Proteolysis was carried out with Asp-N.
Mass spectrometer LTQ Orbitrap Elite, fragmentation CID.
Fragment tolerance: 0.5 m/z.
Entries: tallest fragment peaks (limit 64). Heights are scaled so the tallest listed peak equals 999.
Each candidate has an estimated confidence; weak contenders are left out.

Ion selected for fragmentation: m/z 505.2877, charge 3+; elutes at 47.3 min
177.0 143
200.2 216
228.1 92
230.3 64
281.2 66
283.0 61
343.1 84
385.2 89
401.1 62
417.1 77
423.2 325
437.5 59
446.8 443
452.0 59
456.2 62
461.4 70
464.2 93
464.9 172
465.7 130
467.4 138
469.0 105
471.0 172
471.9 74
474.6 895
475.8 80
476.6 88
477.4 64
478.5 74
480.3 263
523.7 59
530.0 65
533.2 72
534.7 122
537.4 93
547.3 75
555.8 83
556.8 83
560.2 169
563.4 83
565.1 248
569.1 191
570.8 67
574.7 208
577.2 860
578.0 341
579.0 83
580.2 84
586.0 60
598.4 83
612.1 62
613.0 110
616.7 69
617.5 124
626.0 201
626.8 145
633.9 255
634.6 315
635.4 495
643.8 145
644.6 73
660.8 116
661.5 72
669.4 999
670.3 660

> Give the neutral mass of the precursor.
1512.841 Da. Working: subtract the proton mass 1.00728 from the m/z, then multiply by 3.

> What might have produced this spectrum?
1. NIQKKYGIAHLATG (99%)

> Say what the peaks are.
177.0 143 y(2)
200.2 216 a(2)
228.1 92 b(2)
230.3 64 none
281.2 66 none
283.0 61 none
343.1 84 none
385.2 89 none
401.1 62 none
417.1 77 none
423.2 325 b(11)+++
437.5 59 none
446.8 443 b(12)+++
452.0 59 y(9)++
456.2 62 none
461.4 70 none
464.2 93 none
464.9 172 none
465.7 130 none
467.4 138 none
469.0 105 none
471.0 172 none
471.9 74 none
474.6 895 none
475.8 80 none
476.6 88 none
477.4 64 none
478.5 74 none
480.3 263 none
523.7 59 none
530.0 65 none
533.2 72 none
534.7 122 none
537.4 93 none
547.3 75 none
555.8 83 none
556.8 83 none
560.2 169 none
563.4 83 none
565.1 248 none
569.1 191 none
570.8 67 none
574.7 208 none
577.2 860 b(10)++
578.0 341 none
579.0 83 none
580.2 84 y(11)++
586.0 60 none
598.4 83 none
612.1 62 none
613.0 110 none
616.7 69 none
617.5 124 none
626.0 201 none
626.8 145 none
633.9 255 b(11)++
634.6 315 none
635.4 495 none
643.8 145 y(12)++
644.6 73 none
660.8 116 none
661.5 72 none
669.4 999 b(12)++
670.3 660 none

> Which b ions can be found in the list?
b2, b10, b11 and b12.

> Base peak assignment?
For m/z 669.4, the assignment is b(12)++: the first 12 residues (NIQKKYGIAHLA), charge 2+.

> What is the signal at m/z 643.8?
The ion observed at m/z 643.8 is y(12)++. It represents the last 12 residues (QKKYGIAHLATG), charge 2+.